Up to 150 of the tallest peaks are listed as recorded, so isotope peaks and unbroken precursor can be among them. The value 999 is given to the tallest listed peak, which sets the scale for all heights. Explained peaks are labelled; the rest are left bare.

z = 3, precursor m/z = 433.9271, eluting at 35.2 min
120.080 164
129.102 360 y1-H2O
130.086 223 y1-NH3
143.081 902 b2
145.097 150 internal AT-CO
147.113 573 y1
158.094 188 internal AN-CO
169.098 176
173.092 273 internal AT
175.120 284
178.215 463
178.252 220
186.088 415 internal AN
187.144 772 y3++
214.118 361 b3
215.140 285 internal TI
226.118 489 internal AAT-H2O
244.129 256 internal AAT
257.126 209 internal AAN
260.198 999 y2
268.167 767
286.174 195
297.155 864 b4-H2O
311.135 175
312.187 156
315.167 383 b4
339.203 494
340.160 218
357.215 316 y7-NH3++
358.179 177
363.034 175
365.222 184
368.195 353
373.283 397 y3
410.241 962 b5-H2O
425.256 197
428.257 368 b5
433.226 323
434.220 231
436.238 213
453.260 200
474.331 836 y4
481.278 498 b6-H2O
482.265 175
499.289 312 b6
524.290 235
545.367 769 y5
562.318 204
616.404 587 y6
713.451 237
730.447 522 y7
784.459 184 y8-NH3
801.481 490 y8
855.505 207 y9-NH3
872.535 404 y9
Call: AAATIAANAATIIK
Certainty: almost certain
Mods: none
Molecular formula: C57H102N16O18
Precursor mass error: +2.8 ppm
Backbone bonds with an ion: 12 of 13
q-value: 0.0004

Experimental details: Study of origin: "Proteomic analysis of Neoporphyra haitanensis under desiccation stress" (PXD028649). Sample origin: Pyropia haitanensis. Sample details: material: thalli; treatment: hydrated (control). For digestion, trypsin was used. MS/MS on Orbitrap Fusion Lumos, fragmentation by HCD.